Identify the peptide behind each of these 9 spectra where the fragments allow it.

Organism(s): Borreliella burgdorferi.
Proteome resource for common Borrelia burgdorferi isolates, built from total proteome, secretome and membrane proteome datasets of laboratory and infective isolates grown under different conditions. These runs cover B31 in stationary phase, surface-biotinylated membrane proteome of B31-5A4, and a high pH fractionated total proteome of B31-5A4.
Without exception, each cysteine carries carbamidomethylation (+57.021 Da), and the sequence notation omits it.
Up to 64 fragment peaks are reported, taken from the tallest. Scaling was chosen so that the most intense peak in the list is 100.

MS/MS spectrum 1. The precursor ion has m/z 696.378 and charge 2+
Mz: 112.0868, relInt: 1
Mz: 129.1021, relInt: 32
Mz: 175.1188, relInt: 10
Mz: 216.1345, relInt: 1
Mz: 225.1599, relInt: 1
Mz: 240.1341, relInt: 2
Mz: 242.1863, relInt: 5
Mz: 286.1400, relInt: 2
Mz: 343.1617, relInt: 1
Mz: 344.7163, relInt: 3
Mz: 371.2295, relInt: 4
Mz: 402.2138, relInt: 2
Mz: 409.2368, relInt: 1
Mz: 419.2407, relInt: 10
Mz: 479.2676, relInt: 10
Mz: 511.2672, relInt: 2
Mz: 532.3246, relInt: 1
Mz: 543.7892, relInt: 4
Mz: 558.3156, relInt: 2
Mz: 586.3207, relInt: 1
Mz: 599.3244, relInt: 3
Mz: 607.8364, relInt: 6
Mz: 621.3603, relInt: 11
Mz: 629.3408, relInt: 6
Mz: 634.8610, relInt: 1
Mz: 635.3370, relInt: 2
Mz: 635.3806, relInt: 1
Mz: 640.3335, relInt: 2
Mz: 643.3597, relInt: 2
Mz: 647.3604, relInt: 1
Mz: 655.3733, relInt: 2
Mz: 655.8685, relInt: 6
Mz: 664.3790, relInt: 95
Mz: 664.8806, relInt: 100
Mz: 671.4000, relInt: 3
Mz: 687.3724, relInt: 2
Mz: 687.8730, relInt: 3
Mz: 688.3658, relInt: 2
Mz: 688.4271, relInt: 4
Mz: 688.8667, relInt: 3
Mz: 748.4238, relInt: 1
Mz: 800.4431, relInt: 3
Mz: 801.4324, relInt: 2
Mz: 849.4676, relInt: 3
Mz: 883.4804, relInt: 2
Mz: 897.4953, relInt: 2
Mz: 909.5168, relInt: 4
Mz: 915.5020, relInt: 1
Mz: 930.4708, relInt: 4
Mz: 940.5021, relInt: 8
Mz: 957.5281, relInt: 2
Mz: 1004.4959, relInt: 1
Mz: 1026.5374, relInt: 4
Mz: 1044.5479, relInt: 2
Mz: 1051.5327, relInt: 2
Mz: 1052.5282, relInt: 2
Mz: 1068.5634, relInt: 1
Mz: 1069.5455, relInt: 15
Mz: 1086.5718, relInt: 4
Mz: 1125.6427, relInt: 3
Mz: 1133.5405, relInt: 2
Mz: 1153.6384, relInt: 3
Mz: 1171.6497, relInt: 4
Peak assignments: nothing assigned
Plausible peptides: no confident match

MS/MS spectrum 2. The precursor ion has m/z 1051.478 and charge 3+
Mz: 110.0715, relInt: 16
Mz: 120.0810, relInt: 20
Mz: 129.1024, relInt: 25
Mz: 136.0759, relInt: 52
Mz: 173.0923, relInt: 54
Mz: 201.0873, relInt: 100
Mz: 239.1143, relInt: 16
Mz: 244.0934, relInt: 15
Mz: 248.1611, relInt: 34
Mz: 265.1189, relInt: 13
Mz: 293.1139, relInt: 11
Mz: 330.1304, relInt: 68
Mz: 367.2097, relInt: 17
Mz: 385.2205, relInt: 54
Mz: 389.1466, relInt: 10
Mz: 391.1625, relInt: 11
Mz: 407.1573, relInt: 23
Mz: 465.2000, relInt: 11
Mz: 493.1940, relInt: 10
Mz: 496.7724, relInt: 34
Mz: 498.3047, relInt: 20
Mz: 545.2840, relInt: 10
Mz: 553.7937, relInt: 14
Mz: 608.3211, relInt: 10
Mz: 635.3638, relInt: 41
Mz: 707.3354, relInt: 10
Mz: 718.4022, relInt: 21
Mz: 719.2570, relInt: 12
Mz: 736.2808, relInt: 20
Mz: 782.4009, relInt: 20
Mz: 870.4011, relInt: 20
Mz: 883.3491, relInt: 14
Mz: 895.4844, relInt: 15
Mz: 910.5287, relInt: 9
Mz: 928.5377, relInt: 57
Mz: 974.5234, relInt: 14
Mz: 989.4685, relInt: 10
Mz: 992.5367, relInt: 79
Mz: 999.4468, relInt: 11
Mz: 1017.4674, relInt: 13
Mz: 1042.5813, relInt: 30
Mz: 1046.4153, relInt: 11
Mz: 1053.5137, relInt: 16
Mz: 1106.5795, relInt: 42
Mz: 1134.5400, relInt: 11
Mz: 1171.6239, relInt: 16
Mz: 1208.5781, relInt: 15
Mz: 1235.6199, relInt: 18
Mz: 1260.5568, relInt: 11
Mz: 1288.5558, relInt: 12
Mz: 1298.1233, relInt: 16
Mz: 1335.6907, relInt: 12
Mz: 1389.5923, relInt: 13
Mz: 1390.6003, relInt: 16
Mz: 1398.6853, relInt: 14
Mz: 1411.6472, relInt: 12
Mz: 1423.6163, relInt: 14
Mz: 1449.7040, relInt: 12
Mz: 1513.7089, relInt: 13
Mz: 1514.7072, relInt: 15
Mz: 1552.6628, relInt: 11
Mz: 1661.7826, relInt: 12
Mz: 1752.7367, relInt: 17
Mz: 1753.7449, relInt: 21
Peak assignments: 248.1611 [y2 +TK], 385.2205 [y3 +H], 498.3047 [y4 +I], 635.3638 [y5 +H], 782.4009 [y6 +M(+15.99)], 895.4844 [y7 +L], 992.5367 [y8 +P], 496.7724 [y8²⁺], 1106.5795 [y9 +N], 553.7937 [y9²⁺], 1235.6199 [y10 +E], 1398.6853 [y11 +Y], 1513.7089 [y12 +D], 1053.5137 [y17²⁺], 1208.5781 [y19²⁺ +FY], 1411.6472 [y22²⁺ +YNE], 201.0873 [b2 +AE], 330.1304 [b3 +E], 493.1940 [b4 +Y], 736.2808 [b6 +NE], 883.3491 [b7 +F], 1046.4153 [b8 +Y], 129.1024 [y1-H2O], 367.2097 [y3-H2O], 718.4022 [y6-CH4SO], 928.5377 [y8-CH4SO], 974.5234 [y8-H2O], 1042.5813 [y9-CH4SO], 545.2840 [y9-NH3²⁺], 1171.6239 [y10-CH4SO], 1449.7040 [y12-CH4SO], 719.2570 [b6-NH3], 173.0923 [a2], 465.2000 [a4], 239.1143 [internal-HT], 244.0934 [internal-NE], 265.1189 [internal-EY-CO], 293.1139 [internal-EY], 389.1466 [internal-EYN-H2O], 391.1625 [internal-NEF], 407.1573 [internal-EYN], 608.3211 [internal-PLM(+15.99)HI], 110.0715 [immonium H], 120.0810 [immonium F], 136.0759 [immonium Y], 1514.7072 [y12 M+1]
Plausible peptides:
  AEEYNEFYKN(+0.98)TTFDYENPLM(+15.99)HIHTK selected as M+1 | about even, 45%
  AEEYNEFYKNTTFDYENPLM(+15.99)HIHTK selected as M+2 | about even, 45%
A deamidated peptide is hard to tell from a heavier isotope of the unmodified one.

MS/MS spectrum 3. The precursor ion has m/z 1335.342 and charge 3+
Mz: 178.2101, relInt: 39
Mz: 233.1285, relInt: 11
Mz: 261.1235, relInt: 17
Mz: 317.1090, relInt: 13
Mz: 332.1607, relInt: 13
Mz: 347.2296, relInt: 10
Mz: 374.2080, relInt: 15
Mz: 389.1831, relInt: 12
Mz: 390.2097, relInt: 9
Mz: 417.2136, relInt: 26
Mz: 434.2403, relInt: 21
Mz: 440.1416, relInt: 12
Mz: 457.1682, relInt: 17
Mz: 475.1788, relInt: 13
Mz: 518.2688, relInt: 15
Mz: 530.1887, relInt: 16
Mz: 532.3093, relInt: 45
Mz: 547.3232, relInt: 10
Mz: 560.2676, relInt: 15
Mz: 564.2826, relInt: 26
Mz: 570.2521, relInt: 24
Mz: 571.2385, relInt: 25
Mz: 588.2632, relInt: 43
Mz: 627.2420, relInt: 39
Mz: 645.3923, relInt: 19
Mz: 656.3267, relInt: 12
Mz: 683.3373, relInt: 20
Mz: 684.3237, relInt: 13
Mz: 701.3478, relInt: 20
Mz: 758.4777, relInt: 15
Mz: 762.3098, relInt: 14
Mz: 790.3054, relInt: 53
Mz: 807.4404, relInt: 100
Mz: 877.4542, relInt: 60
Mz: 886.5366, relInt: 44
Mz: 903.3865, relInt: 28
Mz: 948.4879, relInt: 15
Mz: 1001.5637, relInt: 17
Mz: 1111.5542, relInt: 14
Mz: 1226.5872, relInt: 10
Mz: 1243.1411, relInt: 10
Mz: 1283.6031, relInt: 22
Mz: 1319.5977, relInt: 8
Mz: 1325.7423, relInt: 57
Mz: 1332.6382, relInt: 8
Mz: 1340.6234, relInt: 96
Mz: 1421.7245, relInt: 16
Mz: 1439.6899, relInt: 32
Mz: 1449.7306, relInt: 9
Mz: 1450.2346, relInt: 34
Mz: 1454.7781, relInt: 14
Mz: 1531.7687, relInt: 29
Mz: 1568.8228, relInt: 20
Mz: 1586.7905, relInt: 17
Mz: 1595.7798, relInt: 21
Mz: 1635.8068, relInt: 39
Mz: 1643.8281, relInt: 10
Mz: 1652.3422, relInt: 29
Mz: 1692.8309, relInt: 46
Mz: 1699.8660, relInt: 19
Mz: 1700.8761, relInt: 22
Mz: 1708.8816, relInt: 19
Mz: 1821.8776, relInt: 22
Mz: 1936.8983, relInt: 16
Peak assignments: nothing assigned
Plausible peptides: no confident match

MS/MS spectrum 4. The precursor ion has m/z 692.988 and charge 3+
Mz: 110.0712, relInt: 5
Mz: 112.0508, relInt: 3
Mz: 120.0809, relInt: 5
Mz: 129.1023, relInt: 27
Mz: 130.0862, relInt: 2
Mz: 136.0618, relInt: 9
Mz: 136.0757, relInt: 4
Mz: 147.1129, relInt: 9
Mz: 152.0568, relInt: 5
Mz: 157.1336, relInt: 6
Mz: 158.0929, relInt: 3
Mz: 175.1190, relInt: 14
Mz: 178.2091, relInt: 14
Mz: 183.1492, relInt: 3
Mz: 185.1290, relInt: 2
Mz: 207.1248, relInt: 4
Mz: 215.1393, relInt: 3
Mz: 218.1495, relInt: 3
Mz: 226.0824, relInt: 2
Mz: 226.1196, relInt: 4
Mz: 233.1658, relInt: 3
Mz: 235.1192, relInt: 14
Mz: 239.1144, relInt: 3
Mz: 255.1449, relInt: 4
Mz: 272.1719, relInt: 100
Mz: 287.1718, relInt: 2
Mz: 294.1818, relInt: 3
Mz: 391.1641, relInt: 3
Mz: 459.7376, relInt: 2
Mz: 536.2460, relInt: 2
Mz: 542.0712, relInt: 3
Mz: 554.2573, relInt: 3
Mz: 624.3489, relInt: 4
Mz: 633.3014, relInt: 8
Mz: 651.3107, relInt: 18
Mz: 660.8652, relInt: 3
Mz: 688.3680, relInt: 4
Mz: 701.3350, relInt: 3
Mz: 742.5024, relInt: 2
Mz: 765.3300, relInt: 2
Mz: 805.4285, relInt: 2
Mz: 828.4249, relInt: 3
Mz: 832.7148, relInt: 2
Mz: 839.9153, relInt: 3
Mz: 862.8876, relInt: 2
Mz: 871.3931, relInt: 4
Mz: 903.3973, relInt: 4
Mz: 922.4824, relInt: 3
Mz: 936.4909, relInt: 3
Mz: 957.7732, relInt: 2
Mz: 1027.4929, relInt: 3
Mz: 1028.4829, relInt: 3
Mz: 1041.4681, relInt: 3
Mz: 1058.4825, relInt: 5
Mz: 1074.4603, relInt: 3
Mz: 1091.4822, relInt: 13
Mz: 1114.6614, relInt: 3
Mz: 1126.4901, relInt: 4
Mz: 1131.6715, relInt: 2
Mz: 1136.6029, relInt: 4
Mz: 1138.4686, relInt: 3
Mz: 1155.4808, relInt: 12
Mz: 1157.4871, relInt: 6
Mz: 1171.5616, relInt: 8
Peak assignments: nothing assigned
Plausible peptides: no reliable match

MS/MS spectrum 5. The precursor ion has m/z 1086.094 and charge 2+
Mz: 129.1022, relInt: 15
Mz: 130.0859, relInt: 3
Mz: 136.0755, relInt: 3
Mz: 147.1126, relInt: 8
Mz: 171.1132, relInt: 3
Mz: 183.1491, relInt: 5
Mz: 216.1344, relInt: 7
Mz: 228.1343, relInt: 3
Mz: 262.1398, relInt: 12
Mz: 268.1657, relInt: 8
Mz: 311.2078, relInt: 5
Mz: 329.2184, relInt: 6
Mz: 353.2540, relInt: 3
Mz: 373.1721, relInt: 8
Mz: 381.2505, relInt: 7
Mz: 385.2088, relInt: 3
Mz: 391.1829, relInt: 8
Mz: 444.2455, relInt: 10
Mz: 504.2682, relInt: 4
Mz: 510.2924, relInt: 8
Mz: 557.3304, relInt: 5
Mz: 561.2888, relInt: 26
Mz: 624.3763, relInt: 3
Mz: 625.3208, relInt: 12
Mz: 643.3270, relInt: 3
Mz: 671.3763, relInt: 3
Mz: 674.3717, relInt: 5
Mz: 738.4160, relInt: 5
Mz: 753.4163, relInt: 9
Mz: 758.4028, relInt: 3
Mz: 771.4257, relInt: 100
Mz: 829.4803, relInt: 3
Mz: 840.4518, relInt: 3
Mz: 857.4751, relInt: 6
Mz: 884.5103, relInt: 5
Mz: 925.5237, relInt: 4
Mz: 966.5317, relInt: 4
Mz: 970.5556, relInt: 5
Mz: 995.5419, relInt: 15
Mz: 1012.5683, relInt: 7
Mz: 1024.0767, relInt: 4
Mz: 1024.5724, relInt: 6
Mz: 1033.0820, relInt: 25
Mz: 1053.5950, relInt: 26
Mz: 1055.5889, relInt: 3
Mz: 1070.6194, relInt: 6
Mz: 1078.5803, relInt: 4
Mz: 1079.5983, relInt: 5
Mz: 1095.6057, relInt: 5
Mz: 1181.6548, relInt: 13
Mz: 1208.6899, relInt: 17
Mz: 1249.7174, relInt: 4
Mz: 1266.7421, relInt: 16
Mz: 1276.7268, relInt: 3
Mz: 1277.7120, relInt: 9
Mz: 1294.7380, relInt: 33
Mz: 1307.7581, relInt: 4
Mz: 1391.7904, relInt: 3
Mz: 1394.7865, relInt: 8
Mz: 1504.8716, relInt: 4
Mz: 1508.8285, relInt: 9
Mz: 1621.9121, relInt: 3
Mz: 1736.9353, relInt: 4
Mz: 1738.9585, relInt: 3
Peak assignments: 147.1126 [y1 +K], 262.1398 [y2 +D], 391.1829 [y3 +E], 504.2682 [y4 +L], 561.2888 [y5 +G], 674.3717 [y6 +I], 771.4257 [y7 +P], 884.5103 [y8 +I], 1012.5683 [b9], 129.1022 [y1-H2O], 130.0859 [y1-NH3], 373.1721 [y3-H2O], 753.4163 [y7-H2O], 1095.6057 [y10-CH4SO], 1208.6899 [y11-CH4SO], 1307.7581 [y12-CH4SO], 1394.7865 [y13-CH4SO], 1508.8285 [y14-CH4SO], 1621.9121 [y15-CH4SO], 1736.9353 [y16-CH4SO], 995.5419 [b9-NH3], 268.1657 [internal-PIG], 381.2505 [internal-IPIG], 510.2924 [internal-PIGLE], 625.3208 [internal-PIGLED]
Plausible peptides:
  (+42.01)-SKLDLNSVLM(+15.99)QIPIGLEDK | highly likely, 90%
PTMs: acetylation on the N-terminus and oxidation on M10
Calculated mass: 2170.1555 Da
Share of listed intensity explained: 54%
Cleavages seen: 9 of 18

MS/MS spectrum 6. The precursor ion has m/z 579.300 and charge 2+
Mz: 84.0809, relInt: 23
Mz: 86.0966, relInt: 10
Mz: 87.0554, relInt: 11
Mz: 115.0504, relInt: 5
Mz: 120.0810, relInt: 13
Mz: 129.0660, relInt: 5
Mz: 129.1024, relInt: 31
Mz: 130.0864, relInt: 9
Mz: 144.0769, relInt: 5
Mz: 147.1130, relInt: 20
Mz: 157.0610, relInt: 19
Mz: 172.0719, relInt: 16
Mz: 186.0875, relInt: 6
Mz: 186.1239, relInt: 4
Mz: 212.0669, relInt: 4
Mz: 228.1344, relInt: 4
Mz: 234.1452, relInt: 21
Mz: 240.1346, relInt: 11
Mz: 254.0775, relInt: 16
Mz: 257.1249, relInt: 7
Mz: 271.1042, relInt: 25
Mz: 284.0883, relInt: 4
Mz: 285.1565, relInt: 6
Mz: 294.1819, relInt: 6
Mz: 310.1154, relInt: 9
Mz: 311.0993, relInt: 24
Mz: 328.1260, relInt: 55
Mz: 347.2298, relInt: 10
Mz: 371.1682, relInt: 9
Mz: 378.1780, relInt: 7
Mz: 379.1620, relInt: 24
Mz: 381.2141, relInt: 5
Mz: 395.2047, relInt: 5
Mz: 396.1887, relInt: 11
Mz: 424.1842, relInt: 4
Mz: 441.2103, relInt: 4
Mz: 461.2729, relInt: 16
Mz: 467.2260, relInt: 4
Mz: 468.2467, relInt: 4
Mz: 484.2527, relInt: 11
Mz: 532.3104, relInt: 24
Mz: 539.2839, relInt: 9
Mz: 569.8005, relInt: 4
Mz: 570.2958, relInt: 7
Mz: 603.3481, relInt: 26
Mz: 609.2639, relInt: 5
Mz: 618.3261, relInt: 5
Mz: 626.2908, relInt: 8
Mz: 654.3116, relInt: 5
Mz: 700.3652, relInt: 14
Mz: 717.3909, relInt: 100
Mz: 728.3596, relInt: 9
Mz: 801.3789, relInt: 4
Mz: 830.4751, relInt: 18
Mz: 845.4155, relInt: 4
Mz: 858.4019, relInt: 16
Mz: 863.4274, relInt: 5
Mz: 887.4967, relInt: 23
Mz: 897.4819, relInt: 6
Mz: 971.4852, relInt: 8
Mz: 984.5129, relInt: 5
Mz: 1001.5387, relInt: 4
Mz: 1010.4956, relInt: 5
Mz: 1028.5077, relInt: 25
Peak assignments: 147.1130 [y1 +K], 234.1452 [y2 +S], 347.2298 [y3 +L], 461.2729 [y4 +N], 532.3104 [y5 +A], 603.3481 [y6 +A], 717.3909 [y7 +N], 830.4751 [y8 +I], 887.4967 [y9 +G], 1001.5387 [y10 +N], 157.0610 [b1 +(+42.01)-N], 271.1042 [b2 +N], 328.1260 [b3 +G], 441.2103 [b4 +I], 626.2908 [b6 +NA], 129.1024 [y1-H2O], 130.0864 [y1-NH3], 700.3652 [y7-NH3], 984.5129 [y10-NH3], 254.0775 [b2-NH3], 310.1154 [b3-H2O], 311.0993 [b3-NH3], 424.1842 [b4-NH3], 609.2639 [b6-NH3], 129.0660 [a1], 570.2958 [p-H2O²⁺], 144.0769 [internal-NG-CO], 172.0719 [internal-NG], 186.0875 [internal-NA], 228.1344 [internal-IN], 257.1249 [internal-NAA], 285.1565 [internal-NGI], 371.1682 [internal-NAAN], 84.0809 [immonium K-NH3], 86.0966 [immonium L/I], 87.0554 [immonium N]
Plausible peptides:
  (+42.01)-NNGINAANLSK | almost certain, 99%
PTMs: acetylation on the N-terminus
Calculated mass: 1156.5837 Da
Share of listed intensity explained: 73%
Cleavages seen: 10 of 10

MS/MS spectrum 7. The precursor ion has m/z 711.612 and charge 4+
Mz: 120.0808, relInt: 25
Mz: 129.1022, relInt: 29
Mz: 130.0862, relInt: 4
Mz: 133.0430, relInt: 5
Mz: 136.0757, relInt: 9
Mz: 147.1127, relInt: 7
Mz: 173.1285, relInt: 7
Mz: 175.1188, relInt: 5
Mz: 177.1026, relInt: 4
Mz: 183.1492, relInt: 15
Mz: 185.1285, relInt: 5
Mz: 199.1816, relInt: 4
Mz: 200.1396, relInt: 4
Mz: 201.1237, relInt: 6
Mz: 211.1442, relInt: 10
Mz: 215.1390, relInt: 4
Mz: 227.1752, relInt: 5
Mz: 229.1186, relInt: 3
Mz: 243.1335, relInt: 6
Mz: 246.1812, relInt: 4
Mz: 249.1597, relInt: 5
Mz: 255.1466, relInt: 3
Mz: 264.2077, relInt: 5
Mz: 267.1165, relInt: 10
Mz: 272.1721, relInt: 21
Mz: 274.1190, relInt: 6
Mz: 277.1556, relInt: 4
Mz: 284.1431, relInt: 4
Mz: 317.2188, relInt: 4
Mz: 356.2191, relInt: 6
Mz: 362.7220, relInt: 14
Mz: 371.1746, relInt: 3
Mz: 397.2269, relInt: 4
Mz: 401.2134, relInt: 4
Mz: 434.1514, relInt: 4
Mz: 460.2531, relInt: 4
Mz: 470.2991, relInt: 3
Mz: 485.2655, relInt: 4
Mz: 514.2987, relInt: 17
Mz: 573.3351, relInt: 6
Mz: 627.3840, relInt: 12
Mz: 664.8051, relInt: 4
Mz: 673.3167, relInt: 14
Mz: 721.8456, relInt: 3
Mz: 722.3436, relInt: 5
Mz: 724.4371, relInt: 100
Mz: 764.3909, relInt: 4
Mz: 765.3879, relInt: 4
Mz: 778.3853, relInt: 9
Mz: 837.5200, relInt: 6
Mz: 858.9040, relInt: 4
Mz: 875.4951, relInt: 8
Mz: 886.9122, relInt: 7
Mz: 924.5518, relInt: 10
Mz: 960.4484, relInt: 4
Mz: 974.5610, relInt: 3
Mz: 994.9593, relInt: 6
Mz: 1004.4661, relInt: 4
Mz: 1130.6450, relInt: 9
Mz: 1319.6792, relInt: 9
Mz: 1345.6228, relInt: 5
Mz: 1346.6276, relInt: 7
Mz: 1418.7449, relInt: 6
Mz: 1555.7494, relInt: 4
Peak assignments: 175.1188 [y1 +R], 272.1721 [y2 +P], 401.2134 [y3 +E], 514.2987 [y4 +I], 627.3840 [y5 +L], 724.4371 [y6 +P], 362.7220 [y6²⁺], 837.5200 [y7 +L], 924.5518 [y8 +S], 229.1186 [b2 +ID], 470.2991 [b4 +KL], 1345.6228 [b11], 673.3167 [b11²⁺], 721.8456 [b12²⁺ +P], 1555.7494 [b13 +L], 778.3853 [b13²⁺], 886.9122 [b15²⁺ +CG], 960.4484 [b16²⁺ +F], 255.1466 [y2-NH3], 664.8051 [b11-NH3²⁺], 994.9593 [b17-H2O²⁺], 201.1237 [a2], 183.1492 [internal-PL-CO], 199.1816 [internal-LI-CO], 211.1442 [internal-PL], 215.1390 [internal-IE-CO], 227.1752 [internal-LI], 243.1335 [internal-IE], 274.1190 [internal-LC], 356.2191 [internal-LIE], 371.1746 [internal-CPL], 120.0808 [immonium F], 133.0430 [immonium C(cam)], 722.3436 [b12²⁺ M+1], 1346.6276 [b11 M+1]
Plausible peptides:
  IDKLFTEHNSCPLCGFSLPLIEPR | almost certain, 99%
PTMs: only the fixed ones
Calculated mass: 2842.4146 Da
Share of listed intensity explained: 67%
Cleavages seen: 14 of 23

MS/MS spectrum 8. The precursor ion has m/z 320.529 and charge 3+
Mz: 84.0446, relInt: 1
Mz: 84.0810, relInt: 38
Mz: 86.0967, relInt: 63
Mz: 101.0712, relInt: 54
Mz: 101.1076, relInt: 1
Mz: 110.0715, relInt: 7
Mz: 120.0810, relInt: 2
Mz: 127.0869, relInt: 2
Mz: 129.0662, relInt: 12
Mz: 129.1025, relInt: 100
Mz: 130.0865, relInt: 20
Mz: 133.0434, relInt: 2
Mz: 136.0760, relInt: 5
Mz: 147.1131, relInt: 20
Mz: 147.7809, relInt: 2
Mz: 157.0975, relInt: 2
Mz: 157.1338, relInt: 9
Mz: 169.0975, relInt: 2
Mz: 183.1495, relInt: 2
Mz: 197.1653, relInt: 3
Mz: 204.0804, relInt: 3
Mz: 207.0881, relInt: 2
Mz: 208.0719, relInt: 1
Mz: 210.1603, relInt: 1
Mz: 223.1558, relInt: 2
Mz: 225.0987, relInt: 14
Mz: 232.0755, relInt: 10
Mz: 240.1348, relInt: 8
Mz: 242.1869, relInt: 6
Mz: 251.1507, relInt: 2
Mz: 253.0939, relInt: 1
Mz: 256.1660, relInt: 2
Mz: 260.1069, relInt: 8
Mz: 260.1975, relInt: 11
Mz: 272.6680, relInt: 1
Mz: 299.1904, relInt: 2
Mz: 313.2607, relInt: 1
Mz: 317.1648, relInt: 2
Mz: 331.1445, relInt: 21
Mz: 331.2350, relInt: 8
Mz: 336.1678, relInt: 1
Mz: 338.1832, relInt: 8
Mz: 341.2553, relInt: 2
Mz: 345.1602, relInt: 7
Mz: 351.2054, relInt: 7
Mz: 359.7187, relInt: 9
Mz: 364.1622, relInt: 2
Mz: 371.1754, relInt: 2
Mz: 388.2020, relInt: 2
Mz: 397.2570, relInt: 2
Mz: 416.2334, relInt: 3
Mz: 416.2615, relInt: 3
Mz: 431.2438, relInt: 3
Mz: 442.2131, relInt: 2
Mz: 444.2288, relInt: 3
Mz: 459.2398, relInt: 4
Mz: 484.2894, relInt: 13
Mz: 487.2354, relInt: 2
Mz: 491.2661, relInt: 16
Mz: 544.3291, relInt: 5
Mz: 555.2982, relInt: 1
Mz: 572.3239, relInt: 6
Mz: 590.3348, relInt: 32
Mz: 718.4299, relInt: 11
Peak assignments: 147.1131 [y1 +K], 260.1975 [y2 +I], 331.2350 [y3 +A], 491.2661 [y4 +C], 590.3348 [y5 +V], 718.4299 [y6 +K], 359.7187 [y6²⁺], 416.2615 [y7²⁺ +L], 129.0662 [b2 +GA], 129.1025 [y1-H2O], 130.0865 [y1-NH3], 242.1869 [y2-H2O], 351.2054 [y6-NH3²⁺], 101.0712 [a2], 204.0804 [internal-CA-CO], 232.0755 [internal-CA], 260.1069 [internal-VC], 331.1445 [internal-VCA], 341.2553 [internal-LKV], 345.1602 [internal-CAI], 388.2020 [internal-KVC], 444.2288 [internal-VCAI], 459.2398 [internal-KVCA], 84.0810 [immonium K-NH3], 86.0967 [immonium L/I], 101.1076 [immonium K], 133.0434 [immonium C(cam)]
Plausible peptides:
  GALKVCAIK | almost certain, 99%
PTMs: only the fixed ones
Calculated mass: 958.5634 Da
Share of listed intensity explained: 79%
Cleavages seen: 7 of 8

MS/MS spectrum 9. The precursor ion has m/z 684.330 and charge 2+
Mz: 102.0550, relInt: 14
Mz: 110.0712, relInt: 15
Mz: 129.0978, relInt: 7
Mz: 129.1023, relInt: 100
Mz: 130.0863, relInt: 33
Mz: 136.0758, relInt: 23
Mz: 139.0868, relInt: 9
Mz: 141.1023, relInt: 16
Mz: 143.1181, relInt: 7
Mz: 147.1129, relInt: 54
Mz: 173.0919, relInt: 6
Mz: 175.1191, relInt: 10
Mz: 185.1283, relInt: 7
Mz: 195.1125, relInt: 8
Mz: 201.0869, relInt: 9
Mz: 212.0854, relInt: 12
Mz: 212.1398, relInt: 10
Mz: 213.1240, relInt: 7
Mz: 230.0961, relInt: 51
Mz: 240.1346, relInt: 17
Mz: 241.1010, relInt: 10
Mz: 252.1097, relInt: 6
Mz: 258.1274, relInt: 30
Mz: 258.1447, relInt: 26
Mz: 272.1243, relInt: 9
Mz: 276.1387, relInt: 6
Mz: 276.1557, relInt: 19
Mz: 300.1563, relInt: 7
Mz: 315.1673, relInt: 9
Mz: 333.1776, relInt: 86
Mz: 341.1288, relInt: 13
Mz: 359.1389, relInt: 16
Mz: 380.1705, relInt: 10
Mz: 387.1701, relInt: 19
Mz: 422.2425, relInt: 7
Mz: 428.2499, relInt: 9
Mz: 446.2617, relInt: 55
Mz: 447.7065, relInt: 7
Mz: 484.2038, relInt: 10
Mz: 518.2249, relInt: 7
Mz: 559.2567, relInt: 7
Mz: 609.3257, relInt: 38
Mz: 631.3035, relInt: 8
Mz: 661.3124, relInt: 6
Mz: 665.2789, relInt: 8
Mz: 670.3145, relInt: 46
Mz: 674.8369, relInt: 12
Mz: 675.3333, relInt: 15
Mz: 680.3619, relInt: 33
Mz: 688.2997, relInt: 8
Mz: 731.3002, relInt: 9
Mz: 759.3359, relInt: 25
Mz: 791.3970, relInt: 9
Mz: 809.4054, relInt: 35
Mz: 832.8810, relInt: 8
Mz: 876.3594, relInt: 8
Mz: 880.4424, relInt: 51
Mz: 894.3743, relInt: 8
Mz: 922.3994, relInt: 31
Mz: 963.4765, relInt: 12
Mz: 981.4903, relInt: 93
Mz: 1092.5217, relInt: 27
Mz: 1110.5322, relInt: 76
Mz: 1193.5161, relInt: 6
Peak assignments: nothing assigned
Plausible peptides: no reliable match